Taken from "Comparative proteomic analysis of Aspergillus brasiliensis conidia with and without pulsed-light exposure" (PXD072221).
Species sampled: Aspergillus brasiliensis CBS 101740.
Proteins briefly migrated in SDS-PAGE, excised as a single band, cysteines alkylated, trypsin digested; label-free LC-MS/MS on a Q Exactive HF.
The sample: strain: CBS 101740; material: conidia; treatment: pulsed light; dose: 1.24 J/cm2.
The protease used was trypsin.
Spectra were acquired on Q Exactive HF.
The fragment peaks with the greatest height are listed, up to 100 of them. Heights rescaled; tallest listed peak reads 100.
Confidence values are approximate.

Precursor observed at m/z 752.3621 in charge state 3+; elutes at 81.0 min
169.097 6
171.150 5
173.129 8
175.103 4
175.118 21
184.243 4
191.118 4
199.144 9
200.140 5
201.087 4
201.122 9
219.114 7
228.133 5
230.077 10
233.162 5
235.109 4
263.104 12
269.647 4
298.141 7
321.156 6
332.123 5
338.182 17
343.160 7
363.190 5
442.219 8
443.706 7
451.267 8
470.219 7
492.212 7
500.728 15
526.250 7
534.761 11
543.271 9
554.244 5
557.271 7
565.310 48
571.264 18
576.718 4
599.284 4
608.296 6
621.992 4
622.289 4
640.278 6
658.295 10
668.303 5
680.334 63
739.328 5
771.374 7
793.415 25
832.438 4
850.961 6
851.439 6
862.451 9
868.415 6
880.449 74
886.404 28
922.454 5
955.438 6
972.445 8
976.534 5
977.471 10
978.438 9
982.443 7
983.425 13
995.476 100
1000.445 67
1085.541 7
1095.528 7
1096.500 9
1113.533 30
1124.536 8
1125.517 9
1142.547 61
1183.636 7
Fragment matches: y8 995.476, y7 880.449, b9 1000.445, y5 680.334, y9 1142.547, y4 565.310, b10 1113.533, b8 886.404, y6 793.415, y1 175.118, b5 571.264, y2 338.182, b9++ 500.728, b9-NH3 983.425, FD internal 263.104, DN internal 230.077, y8-H2O 977.471, b6 658.295, y9-NH3 1125.517, a5 543.271, SL internal 201.122, b10-NH3 1096.500, y7-H2O 862.451, y8-NH3 978.438, a4 442.219, y9-H2O 1124.536, y3 451.267, SL-CO internal 173.129, a10 1085.541, LDN internal 343.160, b8++ 443.706, b7 771.374, b10++ 557.271, b2 219.114, b9-H2O 982.443, b4 470.219, b9-NH3++ 492.212, b10-H2O 1095.528, y2-NH3 321.156, b6-H2O 640.278, NL-CO internal 200.140, b5-NH3 554.244, NL internal 228.133, FD-CO internal 235.109, a2 191.118, b11-NH3++ 622.289
Top hit: FANHTSLDNLFDSLDNIYR
Chance of being right: 0.99
PTMs: none
Formula: C100H147N27O33
Monoisotopic mass: 2254.0655 Da
Cleavages seen: 16 of 18
Measured neutral mass: 2254.064 Da
Order taken from the database: F1-A2, N3-H4